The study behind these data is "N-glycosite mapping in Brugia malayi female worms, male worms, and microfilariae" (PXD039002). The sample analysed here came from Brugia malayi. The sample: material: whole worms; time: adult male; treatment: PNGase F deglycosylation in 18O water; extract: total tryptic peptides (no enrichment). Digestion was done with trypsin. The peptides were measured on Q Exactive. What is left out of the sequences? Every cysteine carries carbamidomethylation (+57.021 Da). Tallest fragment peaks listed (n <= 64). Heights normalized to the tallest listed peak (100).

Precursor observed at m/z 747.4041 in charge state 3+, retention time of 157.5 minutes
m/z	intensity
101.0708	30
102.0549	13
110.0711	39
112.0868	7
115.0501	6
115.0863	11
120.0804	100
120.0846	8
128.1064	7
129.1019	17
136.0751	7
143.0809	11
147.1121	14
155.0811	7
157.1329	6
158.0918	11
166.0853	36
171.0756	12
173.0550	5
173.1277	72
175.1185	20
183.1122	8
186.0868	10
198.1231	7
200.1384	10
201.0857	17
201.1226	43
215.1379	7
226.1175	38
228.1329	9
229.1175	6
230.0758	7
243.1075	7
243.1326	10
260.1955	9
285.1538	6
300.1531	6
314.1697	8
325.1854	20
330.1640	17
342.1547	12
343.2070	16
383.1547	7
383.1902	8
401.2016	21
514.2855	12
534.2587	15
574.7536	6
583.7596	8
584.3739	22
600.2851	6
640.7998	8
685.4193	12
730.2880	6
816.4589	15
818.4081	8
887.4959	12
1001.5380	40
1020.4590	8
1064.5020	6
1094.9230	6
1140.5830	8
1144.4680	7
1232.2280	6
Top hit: TVEAIIEAANQVNAMTPQVIK
Probability correct: 99%
Modifications: none | Monoisotopic mass: 2239.1882 Da | Share of listed intensity explained: 43% | Cleavages seen: 12 of 20 | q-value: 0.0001 | Measured neutral mass: 2239.190 Da | Stretches of unproven order: T1-V2, I6-Q11, P17-V19
Identified fragments: 101.0708 [Imm-Q], 102.0549 [Imm-E], 129.1019 [y1-H2O], 147.1121 [y1], 173.1277 [a2], 183.1122 [b2-H2O], 201.1226 [b2], 260.1955 [y2], 285.1538 [int(VNA)], 300.1531 [int(VEA)], 314.1697 [int(EAI)], 325.1854 [int(PQV)], 330.1640 [b3], 383.1902 [b4-H2O], 401.2016 [b4], 514.2855 [b5], 584.3739 [y5], 685.4193 [y6], 816.4589 [y7], 887.4959 [y8], 1001.5380 [y9], 1140.5830 [b11]